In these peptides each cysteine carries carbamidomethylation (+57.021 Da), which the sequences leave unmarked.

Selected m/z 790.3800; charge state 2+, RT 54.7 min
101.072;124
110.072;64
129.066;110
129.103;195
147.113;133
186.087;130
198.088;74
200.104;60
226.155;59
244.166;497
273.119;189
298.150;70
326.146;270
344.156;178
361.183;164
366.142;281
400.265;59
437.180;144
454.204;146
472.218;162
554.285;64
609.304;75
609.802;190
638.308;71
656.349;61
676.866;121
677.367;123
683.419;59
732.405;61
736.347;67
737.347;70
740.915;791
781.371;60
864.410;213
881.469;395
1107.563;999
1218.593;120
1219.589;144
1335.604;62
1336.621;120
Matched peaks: 101.072 a2; 110.072 immonium H; 129.066 b2; 129.103 y1-18; 147.113 y1; 186.087 b3; 200.104 internal AQ; 226.155 y2-18; 244.166 y2; 273.119 b4; 326.146 b5-18; 344.156 b5; 454.204 b6-18; 472.218 b6; 554.285 y9^2+; 609.304 y10-18^2+; 609.802 y10-17^2+; 638.308 internal PQHFQ; 656.349 y5; 736.347 internal PEPQHF; 737.347 internal PEPQHF M+1; 781.371 p-17^2+; 881.469 y7; 1107.563 y9; 1218.593 y10-17; 1219.589 y10-17 M+1; 1335.604 b13
Peptide: GAGSAQPEPQHFQPK with an M+1 precursor (highly likely)
PTMs: none; Chemical formula: C69H103N21O22; Theoretical neutral mass: 1577.7587 Da; Cleavages seen: 9 of 14; Protein's organism: Homo sapiens; Measured neutral mass: 1578.745 Da (M+1 peak); Residues the ladder does not order: G1-A2, P7-E8, P9-Q10, H11-Q13

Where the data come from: The sample was taken from Homo sapiens. The peptide ions were fragmented by HCD.